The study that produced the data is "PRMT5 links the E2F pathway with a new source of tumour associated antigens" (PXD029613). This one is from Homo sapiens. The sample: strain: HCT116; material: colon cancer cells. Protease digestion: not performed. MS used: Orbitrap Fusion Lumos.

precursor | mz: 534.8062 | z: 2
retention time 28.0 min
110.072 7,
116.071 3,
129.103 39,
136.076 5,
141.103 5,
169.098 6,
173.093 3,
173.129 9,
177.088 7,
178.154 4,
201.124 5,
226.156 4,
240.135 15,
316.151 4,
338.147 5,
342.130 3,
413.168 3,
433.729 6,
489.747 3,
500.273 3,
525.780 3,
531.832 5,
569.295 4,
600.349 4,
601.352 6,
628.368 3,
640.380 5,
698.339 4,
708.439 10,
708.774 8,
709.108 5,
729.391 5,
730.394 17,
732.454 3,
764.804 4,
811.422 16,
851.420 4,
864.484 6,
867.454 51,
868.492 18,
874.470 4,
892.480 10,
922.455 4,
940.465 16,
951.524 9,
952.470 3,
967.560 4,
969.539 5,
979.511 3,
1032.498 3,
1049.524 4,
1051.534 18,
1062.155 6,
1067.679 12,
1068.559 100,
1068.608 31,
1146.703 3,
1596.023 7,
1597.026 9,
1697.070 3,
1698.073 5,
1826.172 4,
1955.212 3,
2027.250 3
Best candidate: TVDIHKEKV (prob. 90%)
Calculated mass: 1067.5975 Da | Error: +0.3 ppm | Share of listed intensity explained: 16% | Backbone bonds with an ion: 5 of 8 | Measured neutral mass: 1067.598 Da
Ion assignments: {"imm H": 110.072, "a2": 173.129, "b2": 201.124, "b3": 316.151, "y5": 640.380, "y7": 868.492, "b8": 951.524, "y8": 967.560, "precursor": 1068.608}
Another precursor seems to contribute: KELEKTYSA, charge 2, m/z 534.78; its peaks: y2 177.088, b4 500.273, y5 569.295, b5 628.368, y6 698.339, y7 811.422, b7 892.480, y8 940.465, b8 979.511